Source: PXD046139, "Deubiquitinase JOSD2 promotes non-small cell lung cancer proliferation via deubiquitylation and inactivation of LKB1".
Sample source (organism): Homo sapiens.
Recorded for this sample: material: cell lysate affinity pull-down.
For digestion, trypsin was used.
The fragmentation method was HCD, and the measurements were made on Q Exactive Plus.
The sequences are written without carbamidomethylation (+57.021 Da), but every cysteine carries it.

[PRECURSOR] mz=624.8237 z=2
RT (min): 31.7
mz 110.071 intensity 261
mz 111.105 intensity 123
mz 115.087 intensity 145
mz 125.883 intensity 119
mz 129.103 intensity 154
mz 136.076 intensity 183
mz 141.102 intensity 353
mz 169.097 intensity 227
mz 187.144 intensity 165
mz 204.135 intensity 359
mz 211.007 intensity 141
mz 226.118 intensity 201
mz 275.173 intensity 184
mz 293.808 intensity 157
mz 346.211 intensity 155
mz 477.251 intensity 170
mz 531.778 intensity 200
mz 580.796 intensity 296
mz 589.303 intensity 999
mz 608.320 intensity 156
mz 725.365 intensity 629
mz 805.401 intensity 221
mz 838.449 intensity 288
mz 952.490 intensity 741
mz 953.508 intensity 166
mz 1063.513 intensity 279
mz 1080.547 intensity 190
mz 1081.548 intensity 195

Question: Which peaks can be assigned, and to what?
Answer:
129.10: y1-H2O
141.10: a2
169.10: b2
204.14: y2
226.12: internal-PQ
275.17: y3
346.21: y4
477.25: y5
531.78: y10-H2O++
580.80: y11-NH3++
589.30: y11++
725.37: y7
838.45: y8
952.49: y9
1063.51: y10-NH3
1080.55: y10
1081.55: y10 M+1

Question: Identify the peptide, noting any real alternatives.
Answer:
#1 APQNLTFMAAGK 0.99

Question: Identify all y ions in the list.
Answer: y2, y3, y4, y5, y7, y8, y9, y10 and y11.

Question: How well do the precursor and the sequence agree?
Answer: Theory gives m/z 624.8239; the error is then -0.3 ppm.